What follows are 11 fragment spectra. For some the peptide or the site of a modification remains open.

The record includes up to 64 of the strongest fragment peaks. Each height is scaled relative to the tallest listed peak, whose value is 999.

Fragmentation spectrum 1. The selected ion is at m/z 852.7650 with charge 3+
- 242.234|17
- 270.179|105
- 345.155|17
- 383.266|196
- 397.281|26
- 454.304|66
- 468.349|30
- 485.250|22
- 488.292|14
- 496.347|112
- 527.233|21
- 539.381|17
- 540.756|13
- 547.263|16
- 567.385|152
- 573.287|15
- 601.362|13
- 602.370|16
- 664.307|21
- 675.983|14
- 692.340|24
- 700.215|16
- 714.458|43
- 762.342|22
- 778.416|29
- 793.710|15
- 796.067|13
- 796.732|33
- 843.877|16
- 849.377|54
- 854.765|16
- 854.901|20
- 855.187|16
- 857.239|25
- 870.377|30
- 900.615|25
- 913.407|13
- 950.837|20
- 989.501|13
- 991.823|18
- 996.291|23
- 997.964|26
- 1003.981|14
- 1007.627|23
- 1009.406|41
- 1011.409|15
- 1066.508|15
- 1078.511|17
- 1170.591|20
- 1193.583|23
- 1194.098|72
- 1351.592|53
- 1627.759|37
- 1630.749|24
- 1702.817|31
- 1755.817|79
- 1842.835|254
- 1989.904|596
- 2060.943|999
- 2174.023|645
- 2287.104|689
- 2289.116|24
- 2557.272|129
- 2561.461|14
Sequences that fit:
- GLVLIAFSQYLQK(+86.04)C(+57.02)SYDEHAK	highly likely, 90%
Calculated mass: 2555.2730 Da
Matched intensity: 80%
Identified fragments: 270.179: b3, 383.266: b4, 397.281: int(VLIA), 496.347: b5, 567.385: b6, 714.458: b7, 762.342: y6, 796.067: y19^3+, 849.377: y7, 913.407: y14-NH3^2+, 1009.406: y8, 1078.511: y17-H2O^2+, 1193.583: y19^2+, 1351.592: y10, 1627.759: y12, 1755.817: y13, 1842.835: y14, 1989.904: y15, 2060.943: y16, 2174.023: y17, 2287.104: y18

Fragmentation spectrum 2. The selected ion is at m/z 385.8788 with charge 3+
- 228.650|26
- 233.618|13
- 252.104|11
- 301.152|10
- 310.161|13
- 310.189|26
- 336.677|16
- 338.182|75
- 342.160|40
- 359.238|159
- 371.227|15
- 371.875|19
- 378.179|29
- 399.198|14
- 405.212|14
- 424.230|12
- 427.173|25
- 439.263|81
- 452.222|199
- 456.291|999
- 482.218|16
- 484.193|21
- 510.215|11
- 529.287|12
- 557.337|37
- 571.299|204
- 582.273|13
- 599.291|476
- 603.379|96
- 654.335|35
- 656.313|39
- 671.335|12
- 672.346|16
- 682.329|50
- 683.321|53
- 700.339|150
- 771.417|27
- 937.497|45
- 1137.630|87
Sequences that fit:
- K(+72.02)HNFTPLAR	highly likely, 90%
Calculated mass: 1154.6196 Da
Matched intensity: 82%
Identified fragments: 228.650: y4^2+, 310.189: a2, 338.182: b2, 342.160: b5-NH3^2+, 359.238: y3, 399.198: b6^2+, 424.230: a3, 439.263: y4-NH3, 452.222: b3, 456.291: y4, 557.337: y5, 571.299: a4, 599.291: b4, 672.346: a5, 682.329: b5-H2O, 700.339: b5, 937.497: y8-H2O

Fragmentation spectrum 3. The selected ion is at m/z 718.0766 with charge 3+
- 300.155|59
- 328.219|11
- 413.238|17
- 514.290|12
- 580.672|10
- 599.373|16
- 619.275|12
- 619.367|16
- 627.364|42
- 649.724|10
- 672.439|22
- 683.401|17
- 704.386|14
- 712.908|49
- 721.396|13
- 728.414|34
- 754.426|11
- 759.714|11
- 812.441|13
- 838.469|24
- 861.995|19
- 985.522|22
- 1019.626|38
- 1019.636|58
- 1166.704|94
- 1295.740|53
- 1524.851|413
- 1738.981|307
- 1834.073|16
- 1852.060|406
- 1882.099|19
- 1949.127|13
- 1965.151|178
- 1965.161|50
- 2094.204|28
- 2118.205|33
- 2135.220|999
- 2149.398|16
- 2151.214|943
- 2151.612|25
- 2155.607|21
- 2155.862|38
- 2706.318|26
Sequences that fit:
- GEIIK(+86.04)TQEFPHILTLIGR picked at isotope +1	highly likely, 90%
Calculated mass: 2150.2099 Da
Matched intensity: 65%
Identified fragments: 300.155: b3, 413.238: b4, 599.373: a5, 627.364: b5, 672.439: y6, 728.414: b6, 838.469: b7-H2O, 985.522: b8, 1019.636: y9, 1166.704: y10, 1295.740: y11, 1524.851: y13, 1738.981: y14, 1834.073: y15-H2O, 1852.060: y15, 1965.151: y16, 2094.204: y17, 2151.214: precursor

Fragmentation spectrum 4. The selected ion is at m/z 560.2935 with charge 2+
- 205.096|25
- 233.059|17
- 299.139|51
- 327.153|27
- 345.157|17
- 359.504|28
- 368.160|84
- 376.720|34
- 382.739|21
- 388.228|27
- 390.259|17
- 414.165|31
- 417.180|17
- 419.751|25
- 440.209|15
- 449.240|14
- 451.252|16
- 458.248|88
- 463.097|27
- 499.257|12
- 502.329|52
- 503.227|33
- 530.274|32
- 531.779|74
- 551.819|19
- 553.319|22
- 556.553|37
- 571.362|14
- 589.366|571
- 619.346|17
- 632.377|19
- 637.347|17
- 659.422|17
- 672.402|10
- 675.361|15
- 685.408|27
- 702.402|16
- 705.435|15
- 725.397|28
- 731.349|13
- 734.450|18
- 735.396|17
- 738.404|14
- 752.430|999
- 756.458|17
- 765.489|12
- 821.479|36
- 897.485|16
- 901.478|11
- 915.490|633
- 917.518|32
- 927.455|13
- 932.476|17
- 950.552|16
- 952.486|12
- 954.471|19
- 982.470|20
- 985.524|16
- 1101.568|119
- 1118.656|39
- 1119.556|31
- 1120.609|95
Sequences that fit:
- GFYYSLK(+86.04)R	highly likely, 85%
Calculated mass: 1118.5760 Da
Matched intensity: 70%
Identified fragments: 205.096: b2, 368.160: b3, 376.720: y5^2+, 414.165: int(YYS), 449.240: y6-H2O^2+, 458.248: y6^2+, 502.329: y3, 531.779: y7^2+, 571.362: y4-H2O, 589.366: y4, 731.349: b6, 735.396: y5-NH3, 752.430: y5, 897.485: y6-H2O, 915.490: y6, 927.455: b7-H2O

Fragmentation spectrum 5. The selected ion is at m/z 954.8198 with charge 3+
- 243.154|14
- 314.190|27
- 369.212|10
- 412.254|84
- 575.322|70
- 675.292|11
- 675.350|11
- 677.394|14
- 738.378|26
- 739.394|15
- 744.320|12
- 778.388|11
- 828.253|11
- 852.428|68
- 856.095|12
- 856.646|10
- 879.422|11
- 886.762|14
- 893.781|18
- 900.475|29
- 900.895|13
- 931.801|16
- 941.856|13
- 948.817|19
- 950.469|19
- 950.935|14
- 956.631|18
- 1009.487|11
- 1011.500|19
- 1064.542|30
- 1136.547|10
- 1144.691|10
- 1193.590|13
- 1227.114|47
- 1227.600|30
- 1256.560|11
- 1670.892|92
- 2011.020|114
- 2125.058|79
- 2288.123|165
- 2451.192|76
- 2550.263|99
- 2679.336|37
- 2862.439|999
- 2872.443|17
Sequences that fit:
- AIQVYYNPDQPPKPGMIDSATQK(+86.04)SK	less likely, 35%
Identified fragments: 412.254: b4, 575.322: b5, 677.394: y5, 738.378: b6, 852.428: b7, 948.817: precursor-H2O^3+, 950.469: y8, 1670.892: y15, 2011.020: y18, 2125.058: y19, 2288.123: y20, 2451.192: y21, 2550.263: y22, 2862.439: precursor

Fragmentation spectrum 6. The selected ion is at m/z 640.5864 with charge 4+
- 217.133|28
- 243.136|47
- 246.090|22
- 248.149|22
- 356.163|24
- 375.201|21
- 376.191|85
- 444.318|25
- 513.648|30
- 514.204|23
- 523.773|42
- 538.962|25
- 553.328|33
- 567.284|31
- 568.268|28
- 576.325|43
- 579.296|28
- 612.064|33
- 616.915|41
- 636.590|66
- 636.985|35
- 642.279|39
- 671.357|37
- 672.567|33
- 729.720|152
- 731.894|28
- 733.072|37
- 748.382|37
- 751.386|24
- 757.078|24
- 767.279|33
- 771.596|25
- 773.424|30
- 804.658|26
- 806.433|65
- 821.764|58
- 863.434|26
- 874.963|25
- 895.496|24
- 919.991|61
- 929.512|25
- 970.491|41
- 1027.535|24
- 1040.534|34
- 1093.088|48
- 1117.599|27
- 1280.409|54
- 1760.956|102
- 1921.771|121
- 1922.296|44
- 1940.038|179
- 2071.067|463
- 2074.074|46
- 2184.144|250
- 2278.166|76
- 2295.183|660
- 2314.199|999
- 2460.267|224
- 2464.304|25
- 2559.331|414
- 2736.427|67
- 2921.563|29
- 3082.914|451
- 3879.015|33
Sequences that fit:
- VFELMTNLHTKLEGFHTQISK(+86.04)	less likely, 25%
- VFELMTNLHTK(+86.04)LEGFHTQISK	less likely, 10%
The doubt is over which residue is modified.
Identified fragments (first sequence): 217.133: y3^2+, 376.191: b3, 806.433: y13^2+, 919.991: y15^2+, 1027.535: y17-NH3^2+, 1940.038: y16, 2071.067: y17, 2184.144: y18, 2295.183: y19-H2O, 2460.267: y20, 2559.331: precursor

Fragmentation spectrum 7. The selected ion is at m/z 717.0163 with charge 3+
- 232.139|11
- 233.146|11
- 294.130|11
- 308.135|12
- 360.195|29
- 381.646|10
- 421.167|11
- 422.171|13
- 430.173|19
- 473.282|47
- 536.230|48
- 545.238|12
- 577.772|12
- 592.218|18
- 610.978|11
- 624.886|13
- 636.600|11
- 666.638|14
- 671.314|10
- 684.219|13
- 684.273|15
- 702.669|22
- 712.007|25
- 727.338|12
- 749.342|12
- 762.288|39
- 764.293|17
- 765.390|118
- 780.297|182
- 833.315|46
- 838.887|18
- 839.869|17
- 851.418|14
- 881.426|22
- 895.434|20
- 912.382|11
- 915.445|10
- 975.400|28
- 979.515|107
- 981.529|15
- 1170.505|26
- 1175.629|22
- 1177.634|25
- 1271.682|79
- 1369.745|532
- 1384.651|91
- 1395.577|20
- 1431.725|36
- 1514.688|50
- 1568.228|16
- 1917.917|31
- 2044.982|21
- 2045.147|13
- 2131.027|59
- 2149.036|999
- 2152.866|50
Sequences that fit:
- SHGYM(+15.99)STPPPVK(+86.04)EYLQGR	highly likely, 90%
Calculated mass: 2148.0310 Da
Matched intensity: 76%
Identified fragments: 232.139: y2, 360.195: y3, 381.646: b7-H2O^2+, 430.173: b8-H2O^2+, 473.282: y4, 536.230: b10^2+, 592.218: b5, 762.288: b7-H2O, 765.390: y6, 780.297: b7, 838.887: b14^2+, 895.434: b15^2+, 979.515: y7, 1170.505: b11, 1175.629: y9, 1369.745: y11, 1384.651: b12, 1917.917: b16, 2044.982: y17-NH3, 2149.036: precursor

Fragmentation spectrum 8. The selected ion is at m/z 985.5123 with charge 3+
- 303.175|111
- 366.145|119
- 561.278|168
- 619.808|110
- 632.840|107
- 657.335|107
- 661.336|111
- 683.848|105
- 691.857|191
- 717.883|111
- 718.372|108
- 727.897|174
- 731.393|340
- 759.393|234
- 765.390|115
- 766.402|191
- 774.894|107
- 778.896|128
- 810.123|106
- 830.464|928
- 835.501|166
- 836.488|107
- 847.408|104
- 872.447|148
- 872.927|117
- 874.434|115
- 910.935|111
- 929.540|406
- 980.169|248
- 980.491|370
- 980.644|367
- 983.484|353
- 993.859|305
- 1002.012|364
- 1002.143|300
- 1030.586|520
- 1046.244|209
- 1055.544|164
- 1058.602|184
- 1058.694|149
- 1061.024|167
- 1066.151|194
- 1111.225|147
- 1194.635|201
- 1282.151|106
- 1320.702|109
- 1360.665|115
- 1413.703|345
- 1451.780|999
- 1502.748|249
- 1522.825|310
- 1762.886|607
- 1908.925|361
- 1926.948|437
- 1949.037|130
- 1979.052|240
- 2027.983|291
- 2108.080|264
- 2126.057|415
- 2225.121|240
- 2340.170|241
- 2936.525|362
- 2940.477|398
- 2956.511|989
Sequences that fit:
- YLSPVSAEGAQGGTIAPM(+15.99)TGTIEK(+86.04)VFVK picked at isotope +1	less likely, 35%
Identified fragments: 717.883: y12-NH3^2+, 718.372: b7, 835.501: y6, 847.408: b8, 1413.703: b15-H2O, 1451.780: y12, 1502.748: b16, 1522.825: y13, 1979.052: y18

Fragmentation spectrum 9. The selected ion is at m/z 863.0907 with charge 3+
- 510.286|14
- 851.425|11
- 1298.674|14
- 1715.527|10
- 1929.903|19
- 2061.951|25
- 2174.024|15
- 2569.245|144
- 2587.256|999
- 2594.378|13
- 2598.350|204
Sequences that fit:
- QAK(+86.04)IMGSQSHLSDEIEEQTLEK	less likely, 35%
Identified fragments: 510.286: b4-NH3, 1929.903: y17, 2174.024: y19, 2587.256: precursor

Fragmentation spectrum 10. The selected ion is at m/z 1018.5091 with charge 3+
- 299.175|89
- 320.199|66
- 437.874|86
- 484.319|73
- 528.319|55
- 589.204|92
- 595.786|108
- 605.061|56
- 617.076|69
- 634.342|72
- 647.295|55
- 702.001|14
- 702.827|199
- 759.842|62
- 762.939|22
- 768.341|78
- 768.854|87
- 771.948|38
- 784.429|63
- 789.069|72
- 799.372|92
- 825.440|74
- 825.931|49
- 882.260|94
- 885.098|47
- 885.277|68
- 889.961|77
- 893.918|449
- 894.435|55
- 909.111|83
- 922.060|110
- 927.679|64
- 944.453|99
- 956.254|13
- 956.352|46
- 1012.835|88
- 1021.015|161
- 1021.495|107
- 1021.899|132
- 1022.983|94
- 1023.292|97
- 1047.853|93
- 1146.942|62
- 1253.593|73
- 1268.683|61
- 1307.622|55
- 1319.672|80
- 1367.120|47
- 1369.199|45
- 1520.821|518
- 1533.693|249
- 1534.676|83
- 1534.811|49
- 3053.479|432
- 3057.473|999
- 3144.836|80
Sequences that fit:
- VIHVVTSEM(+15.99)DNYEPGVYTEKVLEATK(+86.04)	less likely, 35%
Identified fragments: 634.342: y10^2+, 702.827: b12^2+, 825.440: y14^2+, 893.918: b16^2+, 1012.835: precursor-NH3^3+, 1021.495: y17^2+, 1253.593: y21^2+, 1520.821: y13, 1533.693: b13

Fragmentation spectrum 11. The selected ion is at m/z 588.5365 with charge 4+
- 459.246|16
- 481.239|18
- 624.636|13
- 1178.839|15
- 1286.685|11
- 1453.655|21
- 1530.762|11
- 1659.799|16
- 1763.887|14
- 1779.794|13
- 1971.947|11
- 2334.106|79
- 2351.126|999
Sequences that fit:
- HELTPNEDEK(+86.04)QDKEIFHR	less likely, 20%
- HELTPNEDEKQDK(+86.04)EIFHR	less likely, 15%
The doubt is over which residue is modified.
Identified fragments (first sequence): 459.246: y3, 481.239: b4, 1286.685: y9, 1530.762: y11, 1659.799: y12, 1779.794: b14, 1971.947: y15, 2351.126: precursor

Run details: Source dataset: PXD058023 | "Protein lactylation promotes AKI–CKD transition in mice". The sample is from Mus musculus. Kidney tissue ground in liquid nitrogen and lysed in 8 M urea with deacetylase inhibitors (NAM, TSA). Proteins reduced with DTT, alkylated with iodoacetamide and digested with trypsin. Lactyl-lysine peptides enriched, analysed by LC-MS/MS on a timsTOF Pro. The proteins underwent trypsin digestion. Source instrument: timsTOF Pro. Charge deconvolution was applied to those fragments whose charge was readable.